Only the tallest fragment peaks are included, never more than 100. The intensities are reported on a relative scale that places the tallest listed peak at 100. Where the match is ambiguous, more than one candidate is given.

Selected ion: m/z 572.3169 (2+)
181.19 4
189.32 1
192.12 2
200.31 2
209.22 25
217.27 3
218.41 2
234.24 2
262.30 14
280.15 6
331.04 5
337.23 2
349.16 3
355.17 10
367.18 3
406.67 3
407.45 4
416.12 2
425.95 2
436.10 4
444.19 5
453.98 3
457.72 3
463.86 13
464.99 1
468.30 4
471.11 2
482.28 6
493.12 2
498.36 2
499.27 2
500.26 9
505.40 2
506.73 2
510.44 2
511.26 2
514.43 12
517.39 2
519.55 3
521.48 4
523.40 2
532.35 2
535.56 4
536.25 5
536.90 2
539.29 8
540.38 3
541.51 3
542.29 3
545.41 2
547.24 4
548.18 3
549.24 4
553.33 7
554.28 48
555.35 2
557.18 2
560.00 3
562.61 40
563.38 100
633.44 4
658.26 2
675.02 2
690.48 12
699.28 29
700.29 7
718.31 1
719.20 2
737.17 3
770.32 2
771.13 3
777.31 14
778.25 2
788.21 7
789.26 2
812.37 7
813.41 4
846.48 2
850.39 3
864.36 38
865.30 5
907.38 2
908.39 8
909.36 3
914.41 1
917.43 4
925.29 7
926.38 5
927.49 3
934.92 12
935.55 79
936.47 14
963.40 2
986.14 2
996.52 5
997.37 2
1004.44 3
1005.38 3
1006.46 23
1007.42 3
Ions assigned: {"209.22": "b2", "262.30": "b3-H2O", "280.15": "b3", "349.16": "b4-H2O", "367.18": "b4", "407.45": "y3", "536.25": "y4", "563.38": "parent-H2O²⁺", "633.44": "y5", "690.48": "y6", "777.31": "y7", "778.25": "y7 13C", "850.39": "b9", "864.36": "y8", "865.30": "y8 13C", "917.43": "y9-H2O", "935.55": "y9", "936.47": "y9 13C", "963.40": "b10", "1006.46": "y10", "1007.42": "y10 13C"}
Best match: HAASSGPELLR(+6.02)
ID confidence: very strong
Molecular formula: C42[13C]6H80N16O16 | Calculated mass: 1142.6139 Da | Error: +4.6 ppm | Explained intensity: 48% | Bonds covered: 10 of 10 | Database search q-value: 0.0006 | Source protein: Disintegrin and metalloproteinase domain-containing protein 10 (Adam10, O35598) | Species: Mus musculus | Precursor neutral mass: 1142.619 Da | Stretches of unproven order: none

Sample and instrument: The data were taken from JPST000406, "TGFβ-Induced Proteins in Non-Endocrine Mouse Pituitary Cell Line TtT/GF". Origin (species): Mus musculus. Experimental condition: strain: TtT/GF; material: cultured cells; silac mix: vehicle (light) and SB431542 TGFβ receptor I inhibitor (heavy); fraction: fraction 13. The digestion used trypsin. Acquisition was done on LTQ Orbitrap. Low-resolution MS/MS; allow 0.5 m/z on fragment masses.